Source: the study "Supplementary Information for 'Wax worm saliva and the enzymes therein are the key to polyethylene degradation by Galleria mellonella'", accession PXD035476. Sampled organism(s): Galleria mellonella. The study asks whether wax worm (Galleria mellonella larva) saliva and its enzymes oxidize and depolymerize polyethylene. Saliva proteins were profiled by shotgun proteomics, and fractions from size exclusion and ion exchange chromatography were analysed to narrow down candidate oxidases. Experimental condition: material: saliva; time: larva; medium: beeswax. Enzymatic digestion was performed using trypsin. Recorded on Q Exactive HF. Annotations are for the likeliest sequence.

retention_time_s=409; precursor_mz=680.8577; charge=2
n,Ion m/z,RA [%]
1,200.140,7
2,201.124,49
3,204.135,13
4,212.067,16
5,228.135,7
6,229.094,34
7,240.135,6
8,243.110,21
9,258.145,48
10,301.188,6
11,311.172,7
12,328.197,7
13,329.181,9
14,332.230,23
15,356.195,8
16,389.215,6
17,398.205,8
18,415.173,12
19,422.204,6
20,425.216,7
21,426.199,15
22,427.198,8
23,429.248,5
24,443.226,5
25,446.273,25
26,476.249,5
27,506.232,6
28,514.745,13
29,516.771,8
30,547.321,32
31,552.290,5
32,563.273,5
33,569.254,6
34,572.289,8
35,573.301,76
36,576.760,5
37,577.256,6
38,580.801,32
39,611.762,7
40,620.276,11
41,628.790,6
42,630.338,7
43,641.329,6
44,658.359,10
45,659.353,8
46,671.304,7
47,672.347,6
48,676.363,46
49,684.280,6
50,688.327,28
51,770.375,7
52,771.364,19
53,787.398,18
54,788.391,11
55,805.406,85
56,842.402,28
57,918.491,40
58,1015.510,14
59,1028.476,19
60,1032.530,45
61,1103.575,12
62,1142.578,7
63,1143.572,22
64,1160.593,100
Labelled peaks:
* 204.135 = y1 +K(cam)
* 332.230 = y2 +K
* 446.273 = y3 +N
* 547.321 = y4 +T
* 676.363 = y5 +E
* 805.406 = y6 +E
* 918.491 = y7 +L
* 1032.530 = y8 +N
* 516.771 = y8^2
* 1103.575 = y9 +A
* 552.290 = y9^2
* 1160.593 = y10 +G
* 580.801 = y10^2
* 630.338 = y11^2 +V
* 201.124 = b2 +TV
* 258.145 = b3 +G
* 329.181 = b4 +A
* 443.226 = b5 +N
* 429.248 = y3-17
* 658.359 = y5-18
* 787.398 = y6-18
* 1015.510 = y8-17
* 1142.578 = y10-18
* 1143.572 = y10-17
* 572.289 = y10-17^2
* 240.135 = b3-18
* 311.172 = b4-18
* 425.216 = b5-18
* 426.199 = b5-17
* 301.188 = a4
* 672.347 = parent-17^2
* 200.140 = int NL-28
* 228.135 = int NL
* 243.110 = int GAN
* 356.195 = int GANL
Peptide matches:
  TVGANLEETNKK(cam), probability 40%
  TVGANLEETNK(cam)K, probability 35%
Neutral mass: 1359.701 Da